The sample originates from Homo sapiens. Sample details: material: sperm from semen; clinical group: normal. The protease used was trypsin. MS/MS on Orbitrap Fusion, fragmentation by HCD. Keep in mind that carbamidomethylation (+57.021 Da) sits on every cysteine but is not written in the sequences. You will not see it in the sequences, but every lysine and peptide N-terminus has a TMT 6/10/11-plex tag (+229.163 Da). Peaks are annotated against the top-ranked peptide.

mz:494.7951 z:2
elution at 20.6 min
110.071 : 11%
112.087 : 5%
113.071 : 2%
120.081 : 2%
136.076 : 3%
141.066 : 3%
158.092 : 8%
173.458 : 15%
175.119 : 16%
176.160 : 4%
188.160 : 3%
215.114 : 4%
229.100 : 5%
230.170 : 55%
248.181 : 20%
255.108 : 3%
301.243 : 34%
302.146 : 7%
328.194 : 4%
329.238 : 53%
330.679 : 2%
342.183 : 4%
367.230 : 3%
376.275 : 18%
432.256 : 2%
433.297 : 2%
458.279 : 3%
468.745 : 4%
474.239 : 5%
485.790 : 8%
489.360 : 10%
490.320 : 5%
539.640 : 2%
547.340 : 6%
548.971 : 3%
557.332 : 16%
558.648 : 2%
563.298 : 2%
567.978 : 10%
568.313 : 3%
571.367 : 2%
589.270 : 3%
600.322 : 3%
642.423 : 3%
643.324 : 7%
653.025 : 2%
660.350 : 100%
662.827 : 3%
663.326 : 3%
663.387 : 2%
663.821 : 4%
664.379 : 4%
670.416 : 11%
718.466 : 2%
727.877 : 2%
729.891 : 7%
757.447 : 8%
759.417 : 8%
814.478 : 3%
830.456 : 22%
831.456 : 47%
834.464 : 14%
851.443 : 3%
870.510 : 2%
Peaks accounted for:
ion	m/z
y(1) +R	175.119
y(4) +ISG	432.256
y(5) +M	563.298
y(6) +P	660.350
y(6)(2+)	330.679
b(1) +V	329.238
b(3) +PM	557.332
b(4) +I	670.416
b(5) +S	757.447
y(1)-17	158.092
y(2)-17	215.114
y(3)-17	302.146
y(6)-17	643.324
a(1)	301.243
a(4)	642.423
precursor-18(2+)	485.790
PM internal	229.100
PMI internal	342.183
immonium R-17	112.087
tag ion	230.170
First choice: VPMISGR
How sure: secure
Modified residues: only the fixed ones; Elemental formula: C40[13C]4H78N11[15N]O11S; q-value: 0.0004; From protein: Thymidine phosphorylase (TYMP, P19971); Residues: 140-146